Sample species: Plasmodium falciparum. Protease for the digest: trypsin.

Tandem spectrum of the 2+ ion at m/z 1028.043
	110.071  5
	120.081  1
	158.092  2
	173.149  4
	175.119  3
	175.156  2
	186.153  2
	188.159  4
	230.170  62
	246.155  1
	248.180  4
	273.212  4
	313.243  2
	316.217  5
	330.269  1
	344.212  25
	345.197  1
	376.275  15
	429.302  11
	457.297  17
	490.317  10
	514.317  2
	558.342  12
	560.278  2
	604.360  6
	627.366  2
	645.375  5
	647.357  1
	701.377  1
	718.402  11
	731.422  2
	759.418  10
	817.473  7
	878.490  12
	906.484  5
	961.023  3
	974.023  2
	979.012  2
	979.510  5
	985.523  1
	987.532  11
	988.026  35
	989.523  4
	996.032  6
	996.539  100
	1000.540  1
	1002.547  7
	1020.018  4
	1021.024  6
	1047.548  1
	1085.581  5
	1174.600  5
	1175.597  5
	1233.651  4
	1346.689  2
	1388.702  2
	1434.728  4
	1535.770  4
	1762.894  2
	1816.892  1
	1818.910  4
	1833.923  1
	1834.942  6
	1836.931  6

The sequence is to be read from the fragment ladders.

The neutral mass is 2054.071 Da for the 2+ precursor at m/z 1028.043.

Stepping through the y ions from the C-terminus, beginning from water plus a proton (19.018):
y1 376.275: +357.257 = K(+229.16)
y2 490.317: +114.042 = N
y3 604.360: +114.043 = N
y4 718.402: +114.042 = N
y5 817.473: +99.071 = V
y7 1002.547: +185.074 = possibly A + N, or G + Q
Difference between MH+ and the last y ion: 1052.53 = an unread stretch

In the b series, reading runs from the N-terminus and begins at a proton (1.007):
b1 344.212: +343.205 = N with the terminal +229.16
b2 457.297: +113.085 = L/I
b3 558.342: +101.045 = T
b4 645.375: +87.033 = S
b5 759.418: +114.043 = N
b6 906.484: +147.066 = F

The complement of y 1002.547 lies 147.05 from b 906.484: M(+15.99)

Reading, N- to C-terminus: (tmt)-NLTSNFM(ox){185.074}VNNNK(tmt) (unresolved stretches are given as masses). L is written for L/I.

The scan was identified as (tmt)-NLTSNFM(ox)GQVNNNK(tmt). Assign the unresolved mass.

185.074 Da is GQ, whose residues add up to 185.080.
Peptide mass: 2054.062 Da (calculated).

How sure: confident
Identified fragments: y1 376.275, y2 490.317, y3 604.360, y4 718.402, y5 817.473, y7 1002.547, b1 344.212, b2 457.297, b3 558.342, b4 645.375, b5 759.418, b6 906.484, y4-NH3 701.377, y7-NH3 985.523, y8-CH4SO 1085.581, y10-CH4SO 1346.689, b4-H2O 627.366, b7-CH4SO 989.523, b9-CH4SO 1174.600, a1 316.217, a2 429.302, a5 731.422, a6 878.490, prec-CH4SO^2 996.032, imm. F 120.081, tag ion 230.170, b9-CH4SO isotope 1175.597